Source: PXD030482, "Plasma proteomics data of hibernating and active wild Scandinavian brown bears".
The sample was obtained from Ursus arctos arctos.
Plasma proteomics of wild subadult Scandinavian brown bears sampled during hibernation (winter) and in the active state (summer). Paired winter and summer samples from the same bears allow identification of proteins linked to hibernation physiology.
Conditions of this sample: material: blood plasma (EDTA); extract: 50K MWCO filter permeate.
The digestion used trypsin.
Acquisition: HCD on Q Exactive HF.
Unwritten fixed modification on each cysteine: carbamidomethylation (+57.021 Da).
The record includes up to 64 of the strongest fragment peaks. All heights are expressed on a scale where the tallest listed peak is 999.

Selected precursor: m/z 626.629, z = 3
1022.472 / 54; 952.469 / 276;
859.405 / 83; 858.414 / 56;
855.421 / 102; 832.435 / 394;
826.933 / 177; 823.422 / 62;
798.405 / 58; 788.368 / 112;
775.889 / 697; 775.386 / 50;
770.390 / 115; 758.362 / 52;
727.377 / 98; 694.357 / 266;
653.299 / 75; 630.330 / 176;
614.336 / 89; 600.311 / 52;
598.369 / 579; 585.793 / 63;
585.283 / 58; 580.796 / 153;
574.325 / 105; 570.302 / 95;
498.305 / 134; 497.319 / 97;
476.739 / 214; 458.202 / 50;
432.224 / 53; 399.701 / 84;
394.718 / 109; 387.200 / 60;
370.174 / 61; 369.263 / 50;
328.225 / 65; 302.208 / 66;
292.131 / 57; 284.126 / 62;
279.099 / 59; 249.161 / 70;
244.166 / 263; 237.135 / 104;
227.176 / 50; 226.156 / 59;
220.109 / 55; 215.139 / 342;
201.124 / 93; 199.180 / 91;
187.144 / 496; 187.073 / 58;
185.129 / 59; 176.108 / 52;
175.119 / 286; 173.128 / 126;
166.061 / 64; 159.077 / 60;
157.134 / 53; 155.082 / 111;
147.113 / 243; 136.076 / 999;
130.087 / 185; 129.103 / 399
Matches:
1. LASPGFPGEYANNQEQR	0.98
Modifications: none
Calculated mass: 1876.8704 Da
Matched intensity: 23%
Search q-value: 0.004
Order taken from the database: L1-A2, S3-F6, P7-G8, N12-Q14, E15-Q16
What each peak is: {"imm. Y": 136.076, "a(2)": 157.134, "y(1)": 175.119, "b(2)": 185.129, "a(3)": 244.166, "internal-PGE": 284.126, "y(3)": 432.224, "y(11)++": 653.299, "b(8)": 727.377, "y(6)": 788.368, "y(7)": 859.405, "y(8)": 1022.472}